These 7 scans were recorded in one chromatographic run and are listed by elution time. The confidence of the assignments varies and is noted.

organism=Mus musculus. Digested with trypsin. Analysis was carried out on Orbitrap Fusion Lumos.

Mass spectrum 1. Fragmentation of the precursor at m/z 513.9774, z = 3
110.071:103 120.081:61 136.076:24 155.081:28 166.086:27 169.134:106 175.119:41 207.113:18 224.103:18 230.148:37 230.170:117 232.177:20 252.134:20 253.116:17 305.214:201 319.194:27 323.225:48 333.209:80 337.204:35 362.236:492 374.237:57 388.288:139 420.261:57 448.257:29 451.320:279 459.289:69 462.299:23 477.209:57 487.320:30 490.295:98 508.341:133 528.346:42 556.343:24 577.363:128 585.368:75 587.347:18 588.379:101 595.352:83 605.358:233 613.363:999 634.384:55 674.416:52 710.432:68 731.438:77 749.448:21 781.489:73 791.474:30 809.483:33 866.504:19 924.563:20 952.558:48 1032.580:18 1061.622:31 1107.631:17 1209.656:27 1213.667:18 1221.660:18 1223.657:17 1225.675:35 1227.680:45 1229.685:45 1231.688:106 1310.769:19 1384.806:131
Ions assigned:
155.081: internal PG
224.103: internal GPS[Dehydrated]
252.134: internal PPG
305.214: whole tag
362.236: b(1)+
448.257: internal PPGPV
451.320: y(1)+
459.289: b(2)+
508.341: y(2)+
528.346: a(3)+
556.343: b(3)+
577.363: y(3)+
585.368: a(4)+
595.352: b(4)-H2O+
613.363: b(4)+
674.416: y(4)+
731.438: y(5)+
781.489: a(6)+
791.474: b(6)-H2O+
809.483: b(6)+
866.504: b(7)+
1032.580: b(9)+
Putative peptide: [TMTpro]-GPPGPVGPS[Dehydrated]GK[TMTpro] - 90%
Modifications: a TMTpro tag on the N-terminus, dehydration on S9 and a TMTpro tag on K11
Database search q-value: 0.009
Order not shown by the fragments: P5-V6

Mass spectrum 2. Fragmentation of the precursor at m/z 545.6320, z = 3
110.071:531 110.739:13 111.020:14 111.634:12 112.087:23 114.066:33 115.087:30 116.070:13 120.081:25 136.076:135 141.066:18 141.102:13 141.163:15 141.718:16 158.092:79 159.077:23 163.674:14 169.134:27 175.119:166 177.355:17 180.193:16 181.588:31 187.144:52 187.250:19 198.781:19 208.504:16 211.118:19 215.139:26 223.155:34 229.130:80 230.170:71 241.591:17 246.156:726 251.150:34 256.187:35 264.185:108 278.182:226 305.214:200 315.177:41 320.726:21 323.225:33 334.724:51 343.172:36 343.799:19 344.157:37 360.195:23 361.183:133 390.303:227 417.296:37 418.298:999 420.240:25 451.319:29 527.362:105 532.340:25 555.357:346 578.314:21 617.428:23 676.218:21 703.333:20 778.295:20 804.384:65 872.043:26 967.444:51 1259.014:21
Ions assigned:
110.071: imm(H)
112.087: imm(R-NH3)
136.076: imm(Y)
158.092: y(1)-NH3+
175.119: y(1)+
187.144: internal TL-CO
215.139: internal TL
223.155: internal HL-CO
229.130: y(2)-NH3+
246.156: y(2)+
251.150: internal HL
278.182: b(2)++
305.214: whole tag
334.724: b(3)++
343.172: y(3)-H2O+
344.157: y(3)-NH3+
361.183: y(3)+
390.303: a(1)+
418.298: b(1)+
527.362: a(2)+
555.357: b(2)+
703.333: y(6)+
804.384: y(7)+
967.444: y(8)+
Putative peptide: [TMTpro]-IHLYTLNDN[Deamidated]AR - 99%
Modifications: a TMTpro tag on the N-terminus and deamidation on N9
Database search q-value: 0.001
Order not shown by the fragments: L6-D8

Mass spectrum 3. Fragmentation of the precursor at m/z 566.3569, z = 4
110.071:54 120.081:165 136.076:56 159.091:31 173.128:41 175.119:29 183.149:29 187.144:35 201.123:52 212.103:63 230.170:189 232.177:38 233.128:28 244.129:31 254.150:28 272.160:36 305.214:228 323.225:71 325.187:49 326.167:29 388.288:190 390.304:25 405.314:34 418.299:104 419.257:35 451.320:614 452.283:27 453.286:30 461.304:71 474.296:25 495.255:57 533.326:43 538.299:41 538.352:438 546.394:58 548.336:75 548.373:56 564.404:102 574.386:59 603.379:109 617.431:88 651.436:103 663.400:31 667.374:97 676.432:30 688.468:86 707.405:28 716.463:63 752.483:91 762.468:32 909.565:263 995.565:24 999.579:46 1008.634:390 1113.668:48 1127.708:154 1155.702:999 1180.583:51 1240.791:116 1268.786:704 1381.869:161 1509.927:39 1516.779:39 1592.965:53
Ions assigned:
120.081: imm(F)
173.128: internal IS-CO
201.123: internal IS
305.214: whole tag
451.320: y(1)+
538.352: y(2)+
548.336: internal K[TMTpro]D
651.436: y(3)+
752.483: y(4)+
909.565: b(3)+
1008.634: b(4)+
1127.708: a(5)+
1155.702: b(5)+
1240.791: a(6)+
1268.786: b(6)+
1381.869: b(7)+
1509.927: b(8)+
1592.965: b(9)-H2O+
Putative peptide: [TMTpro]-GK[TMTpro]DVFIIQTISK[TMTpro] as its M+1 isotope - 99%
Modifications: a TMTpro tag on the N-terminus, a TMTpro tag on K2 and a TMTpro tag on K12
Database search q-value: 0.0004
Order not shown by the fragments: G1-D3

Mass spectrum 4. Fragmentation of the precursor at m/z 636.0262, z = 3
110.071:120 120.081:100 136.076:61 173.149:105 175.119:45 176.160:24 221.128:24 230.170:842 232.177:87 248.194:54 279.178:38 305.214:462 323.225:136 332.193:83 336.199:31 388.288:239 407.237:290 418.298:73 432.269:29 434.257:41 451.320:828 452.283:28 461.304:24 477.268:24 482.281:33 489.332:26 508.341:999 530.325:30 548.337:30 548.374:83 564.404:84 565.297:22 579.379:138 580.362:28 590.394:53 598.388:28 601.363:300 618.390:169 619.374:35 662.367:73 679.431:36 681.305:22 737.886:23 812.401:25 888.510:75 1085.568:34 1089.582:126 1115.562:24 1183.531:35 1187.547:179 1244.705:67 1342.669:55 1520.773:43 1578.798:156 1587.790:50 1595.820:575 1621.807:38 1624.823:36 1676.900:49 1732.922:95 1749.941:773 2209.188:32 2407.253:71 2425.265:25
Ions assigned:
305.214: whole tag
434.257: b(1)+
451.320: y(1)+
564.404: y(2)+
662.367: b(3)+
679.431: y(3)+
1244.705: y(8)+
1342.669: b(9)+
Putative peptide: [TMTpro]-ELDTVTLEDIK[TMTpro] and a sodium ion in place of a proton (+21.982 Da), position not fixed by the fragments - 35%

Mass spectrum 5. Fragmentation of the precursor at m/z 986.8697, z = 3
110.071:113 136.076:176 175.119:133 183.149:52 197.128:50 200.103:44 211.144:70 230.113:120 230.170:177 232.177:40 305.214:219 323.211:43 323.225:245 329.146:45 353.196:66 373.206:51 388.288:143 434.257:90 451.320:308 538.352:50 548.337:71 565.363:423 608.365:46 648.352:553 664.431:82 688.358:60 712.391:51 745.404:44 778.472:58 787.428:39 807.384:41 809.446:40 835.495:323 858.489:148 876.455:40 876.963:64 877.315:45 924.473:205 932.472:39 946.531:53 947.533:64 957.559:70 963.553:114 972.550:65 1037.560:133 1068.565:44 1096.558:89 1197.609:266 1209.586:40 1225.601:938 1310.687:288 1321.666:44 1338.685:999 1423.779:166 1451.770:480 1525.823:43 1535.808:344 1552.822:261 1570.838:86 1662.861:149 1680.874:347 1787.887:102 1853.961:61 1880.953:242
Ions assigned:
136.076: imm(Y)
200.103: internal QA
230.113: internal TQ
305.214: whole tag
329.146: internal QAE
353.196: b(3)++
434.257: b(1)+
451.320: y(1)+
548.337: y(2)-NH3+
565.363: y(2)+
664.431: y(3)+
688.358: b(3)-NH3+
778.472: y(4)+
787.428: b(4)-NH3+
835.495: y(5)+
876.455: b(12)++
876.963: b(12)++ isotope
932.472: b(13)-NH3++
946.531: y(6)-NH3+
947.533: y(6)-NH3+ isotope
963.553: y(6)+
1068.565: y(16)-NH3++
1096.558: b(6)+
1197.609: a(7)+
1225.601: b(7)+
1310.687: a(8)+
1321.666: b(8)-NH3+
1338.685: b(8)+
1423.779: a(9)+
1451.770: b(9)+
1552.822: b(10)+
1662.861: b(11)-H2O+
1680.874: b(11)+
1880.953: b(13)+
Putative peptide: [TMTpro]-ERDVYEELLTQAEIQGNVNK[TMTpro] as its M+2 isotope - 99%
Modifications: a TMTpro tag on the N-terminus and a TMTpro tag on K20
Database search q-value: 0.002
Order not shown by the fragments: R2-D3, V4-E6

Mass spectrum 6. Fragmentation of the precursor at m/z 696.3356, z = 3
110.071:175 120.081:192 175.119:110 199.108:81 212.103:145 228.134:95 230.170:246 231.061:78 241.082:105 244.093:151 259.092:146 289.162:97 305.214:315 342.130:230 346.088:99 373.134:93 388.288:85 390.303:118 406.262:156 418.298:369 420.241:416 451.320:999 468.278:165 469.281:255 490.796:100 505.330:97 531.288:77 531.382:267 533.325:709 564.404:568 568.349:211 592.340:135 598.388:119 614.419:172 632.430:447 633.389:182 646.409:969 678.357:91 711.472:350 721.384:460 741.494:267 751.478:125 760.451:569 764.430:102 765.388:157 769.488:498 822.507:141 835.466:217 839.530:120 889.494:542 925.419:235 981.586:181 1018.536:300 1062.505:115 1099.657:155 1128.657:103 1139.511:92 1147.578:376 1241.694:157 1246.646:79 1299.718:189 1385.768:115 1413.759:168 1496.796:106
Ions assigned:
120.081: imm(F)
175.119: y(1)+
289.162: y(2)+
305.214: whole tag
406.262: b(1)+
531.288: y(4)+
592.340: b(2)+
678.357: y(5)+
721.384: b(3)+
765.388: y(6)+
925.419: y(7)+
1062.505: b(6)+
1139.511: y(9)+
Putative peptide: [TMTpro]-TWEPEDVC[Carbamidomethyl]SFLENR as its M+1 isotope - 90%
Modifications: a TMTpro tag on the N-terminus and carbamidomethylation on C8
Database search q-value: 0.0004
Order not shown by the fragments: P4-E5, L11-E12

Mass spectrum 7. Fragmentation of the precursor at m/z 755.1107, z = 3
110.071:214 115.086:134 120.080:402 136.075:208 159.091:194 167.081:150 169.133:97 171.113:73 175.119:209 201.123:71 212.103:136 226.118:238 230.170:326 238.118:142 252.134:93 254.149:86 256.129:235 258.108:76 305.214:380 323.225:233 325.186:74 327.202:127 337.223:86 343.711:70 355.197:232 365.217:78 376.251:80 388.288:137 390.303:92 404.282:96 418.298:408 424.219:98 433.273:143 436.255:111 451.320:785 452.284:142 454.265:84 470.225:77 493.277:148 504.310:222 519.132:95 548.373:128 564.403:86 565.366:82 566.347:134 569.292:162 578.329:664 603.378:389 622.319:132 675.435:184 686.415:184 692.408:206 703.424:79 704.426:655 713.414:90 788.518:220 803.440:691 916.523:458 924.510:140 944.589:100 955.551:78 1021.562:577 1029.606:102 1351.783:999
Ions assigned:
120.080: imm(F)
305.214: whole tag
390.303: a(1)+
418.298: b(1)+
451.320: y(1)+
452.284: internal PQLI
565.366: internal PQLII
566.347: y(2)+
578.329: b(2)+
713.414: y(3)+
803.440: b(4)+
916.523: b(5)+
924.510: y(5)+
1021.562: y(6)+
1029.606: b(6)+
Putative peptide: [TMTpro]-LC[Carbamidomethyl]PQLIIVPPNFDK[TMTpro] as its M+1 isotope - 99%
Modifications: a TMTpro tag on the N-terminus, carbamidomethylation on C2 and a TMTpro tag on K14
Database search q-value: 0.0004
Order not shown by the fragments: P3-Q4, I7-V8, P10-N11